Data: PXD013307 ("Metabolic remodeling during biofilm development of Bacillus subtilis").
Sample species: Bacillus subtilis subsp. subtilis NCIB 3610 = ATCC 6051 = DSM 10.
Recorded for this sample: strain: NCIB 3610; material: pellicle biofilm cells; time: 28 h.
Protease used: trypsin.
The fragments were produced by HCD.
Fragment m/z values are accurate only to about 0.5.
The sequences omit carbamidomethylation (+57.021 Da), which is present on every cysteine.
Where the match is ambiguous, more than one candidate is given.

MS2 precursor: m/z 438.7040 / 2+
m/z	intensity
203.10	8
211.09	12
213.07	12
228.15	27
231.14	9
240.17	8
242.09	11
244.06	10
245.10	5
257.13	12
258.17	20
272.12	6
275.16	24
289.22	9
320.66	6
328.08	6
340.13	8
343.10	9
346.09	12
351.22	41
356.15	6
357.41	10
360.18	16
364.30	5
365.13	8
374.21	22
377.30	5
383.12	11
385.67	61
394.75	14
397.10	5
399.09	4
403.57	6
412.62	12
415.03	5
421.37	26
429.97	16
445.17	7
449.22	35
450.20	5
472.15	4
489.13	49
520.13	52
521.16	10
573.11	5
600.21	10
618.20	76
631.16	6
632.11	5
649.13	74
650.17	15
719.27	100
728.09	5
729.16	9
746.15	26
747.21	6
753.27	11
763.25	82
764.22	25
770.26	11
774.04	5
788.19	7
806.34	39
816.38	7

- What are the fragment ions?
  b2-NH3 (211.09); b2 (228.15); y2-NH3 (272.12); y2 (289.22); b3-NH3 (340.13); precursor-H2O++ (429.97); y3 (449.22); y3 isotope (450.20); y4 (520.13); y4 isotope (521.16); y5-H2O (631.16); y5 (649.13); y5 isotope (650.17); y6 (763.25); y6 isotope (764.22)

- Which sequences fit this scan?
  {"INEACNR": "99%"}